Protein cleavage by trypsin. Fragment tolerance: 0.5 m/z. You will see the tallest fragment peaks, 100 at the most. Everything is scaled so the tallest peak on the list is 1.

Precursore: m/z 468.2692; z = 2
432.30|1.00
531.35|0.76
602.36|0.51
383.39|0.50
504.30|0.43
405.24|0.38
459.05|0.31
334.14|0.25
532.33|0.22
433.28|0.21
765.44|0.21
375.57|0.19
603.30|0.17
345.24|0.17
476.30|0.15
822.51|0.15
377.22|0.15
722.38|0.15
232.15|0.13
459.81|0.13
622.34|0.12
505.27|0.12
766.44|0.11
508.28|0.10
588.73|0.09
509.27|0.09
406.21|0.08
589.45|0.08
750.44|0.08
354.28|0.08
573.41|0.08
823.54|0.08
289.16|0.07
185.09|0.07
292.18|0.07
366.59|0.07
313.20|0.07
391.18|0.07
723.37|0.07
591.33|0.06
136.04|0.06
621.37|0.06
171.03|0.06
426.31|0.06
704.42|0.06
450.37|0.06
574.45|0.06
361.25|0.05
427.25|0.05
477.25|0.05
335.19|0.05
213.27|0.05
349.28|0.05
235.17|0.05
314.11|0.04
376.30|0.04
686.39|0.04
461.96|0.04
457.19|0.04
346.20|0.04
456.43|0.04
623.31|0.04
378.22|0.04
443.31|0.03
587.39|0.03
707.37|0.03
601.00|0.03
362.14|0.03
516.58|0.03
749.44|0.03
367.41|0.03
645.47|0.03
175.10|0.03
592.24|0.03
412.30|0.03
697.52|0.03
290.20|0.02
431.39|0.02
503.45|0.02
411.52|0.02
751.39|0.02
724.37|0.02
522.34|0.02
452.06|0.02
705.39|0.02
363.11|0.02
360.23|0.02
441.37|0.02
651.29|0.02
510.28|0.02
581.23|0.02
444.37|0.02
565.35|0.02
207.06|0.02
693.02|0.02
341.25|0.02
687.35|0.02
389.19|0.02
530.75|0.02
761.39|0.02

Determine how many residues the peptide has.
The peptide is 9 residues long.

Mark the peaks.
175.10 (y1+) | 232.15 (y2+) | 345.24 (y3+) | 432.30 (y4+) | 531.35 (y5+) | 602.36 (y6+) | 765.44 (y7+) | 383.39 (y7++) | 822.51 (y8+) | 334.14 (b3+) | 405.24 (b4+) | 504.30 (b5+) | 591.33 (b6+) | 704.42 (b7+) | 761.39 (b8+) | 573.41 (b6-H2O+) | 686.39 (b7-H2O+) | 377.22 (a4+) | 476.30 (a5+) | 459.05 (parent-H2O++) | 136.04 (Y immonium) | 406.21 (b4+ 13C) | 433.28 (y4+ 13C) | 505.27 (b5+ 13C) | 532.33 (y5+ 13C) | 592.24 (b6+ 13C) | 603.30 (y6+ 13C) | 687.35 (b7-H2O+ 13C) | 705.39 (b7+ 13C) | 766.44 (y7+ 13C) | 823.54 (y8+ 13C)

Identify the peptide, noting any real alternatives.
LGYAVSLGR - 99%

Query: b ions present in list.
b3, b4, b5, b6, b7 and b8.

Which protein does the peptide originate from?
Uncharacterized protein (CHLRE_01g034100v5, A0A2K3E733), residues 1048 to 1056.

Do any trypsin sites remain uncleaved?
Zero missed sites.

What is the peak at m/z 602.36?
Peak m/z 602.36 -> y6+: the last 6 residues (AVSLGR), charge 1+.